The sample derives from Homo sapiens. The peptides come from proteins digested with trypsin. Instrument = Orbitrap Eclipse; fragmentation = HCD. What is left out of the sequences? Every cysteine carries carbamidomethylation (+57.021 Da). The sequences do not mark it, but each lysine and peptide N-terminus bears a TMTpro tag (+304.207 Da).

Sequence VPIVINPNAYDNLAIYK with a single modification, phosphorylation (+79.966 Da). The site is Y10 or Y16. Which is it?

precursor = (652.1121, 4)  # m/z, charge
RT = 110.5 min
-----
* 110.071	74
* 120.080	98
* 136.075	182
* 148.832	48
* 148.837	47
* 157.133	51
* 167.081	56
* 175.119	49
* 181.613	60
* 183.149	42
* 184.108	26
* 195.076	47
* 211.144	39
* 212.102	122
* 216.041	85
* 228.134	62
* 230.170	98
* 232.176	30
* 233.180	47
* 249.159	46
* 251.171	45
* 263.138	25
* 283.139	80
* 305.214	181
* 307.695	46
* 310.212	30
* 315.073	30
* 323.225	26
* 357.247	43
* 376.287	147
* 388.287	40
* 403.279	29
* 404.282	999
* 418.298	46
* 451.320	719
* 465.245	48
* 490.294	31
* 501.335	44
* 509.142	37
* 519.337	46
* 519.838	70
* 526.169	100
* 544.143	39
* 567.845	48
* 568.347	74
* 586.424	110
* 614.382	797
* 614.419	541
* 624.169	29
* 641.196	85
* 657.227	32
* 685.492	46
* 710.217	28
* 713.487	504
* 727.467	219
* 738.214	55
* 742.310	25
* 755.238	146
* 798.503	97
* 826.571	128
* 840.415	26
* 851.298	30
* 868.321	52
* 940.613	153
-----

Compatible with y2 at 614.382, y3 at 727.467 and y4 at 798.503: Y10. Not compatible: Y16. It sits on Y10: VPIVINPNAY[Phospho]DNLAIYK.

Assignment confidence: 0.99
Ion assignments: 404.28 is b1 | 614.38 is y2 | 451.32 is y1 | 614.42 is b3 | 713.49 is b4 | 727.47 is y3 | 136.08 is imm. Y | 305.21 is tag ion | 940.61 is b6 | 376.29 is a1 | 755.24 is int(PNAY[Phospho]DN) | 826.57 is b5 | 212.10 is int(NP) | 586.42 is a3 | 526.17 is int(PNAY[Phospho]) | 798.50 is y4 | 641.20 is int(PNAY[Phospho]D) | 216.04 is imm. Y(ph) | 283.14 is int(PNA) | 228.13 is int(IN) | 685.49 is a4 | 307.70 is y2++ | 501.34 is b2 | 183.15 is int(PI-CO) | 544.14 is int(NAY[Phospho]D) | 211.14 is int(PI) | 315.07 is int(AY[Phospho]) | 310.21 is int(PIV) | 184.11 is int(NP-CO)